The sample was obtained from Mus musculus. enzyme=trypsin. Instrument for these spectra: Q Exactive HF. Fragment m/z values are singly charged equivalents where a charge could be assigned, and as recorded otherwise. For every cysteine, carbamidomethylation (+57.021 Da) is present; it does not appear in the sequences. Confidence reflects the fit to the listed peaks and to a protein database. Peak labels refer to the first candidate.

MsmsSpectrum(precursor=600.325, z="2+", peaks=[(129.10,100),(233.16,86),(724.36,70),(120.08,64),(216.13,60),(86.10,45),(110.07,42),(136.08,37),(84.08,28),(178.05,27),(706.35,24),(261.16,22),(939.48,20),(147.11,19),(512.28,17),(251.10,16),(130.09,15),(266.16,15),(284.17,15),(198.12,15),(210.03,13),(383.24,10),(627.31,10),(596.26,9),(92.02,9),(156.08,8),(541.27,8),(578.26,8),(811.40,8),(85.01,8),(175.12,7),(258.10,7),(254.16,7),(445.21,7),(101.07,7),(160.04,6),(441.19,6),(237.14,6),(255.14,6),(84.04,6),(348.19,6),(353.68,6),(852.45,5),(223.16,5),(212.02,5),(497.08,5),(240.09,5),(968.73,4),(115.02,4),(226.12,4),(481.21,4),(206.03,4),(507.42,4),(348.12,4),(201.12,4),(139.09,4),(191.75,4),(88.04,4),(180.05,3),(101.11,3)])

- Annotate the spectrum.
  147.11 y1, 284.17 y2, 383.24 y3, 512.28 y4, 627.31 y5, 724.36 y6, 852.45 y7, 939.48 y8, 261.16 b2, 348.19 b3, 129.10 y1-18, 130.09 y1-17, 266.16 y2-18, 706.35 y6-18, 353.68 y6-18^2, 233.16 a2, 198.12 int(SK-18), 201.12 int(IS), 216.13 int(SK), 237.14 int(VH), 578.26 int(PN[Deamidated]EVH), 84.04 imm(E-18), 84.08 imm(K-17), 86.10 imm(L/I), 101.11 imm(K), 110.07 imm(H), 120.08 imm(F)

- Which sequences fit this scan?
  FISKPN[Deamidated]EVHK (99%)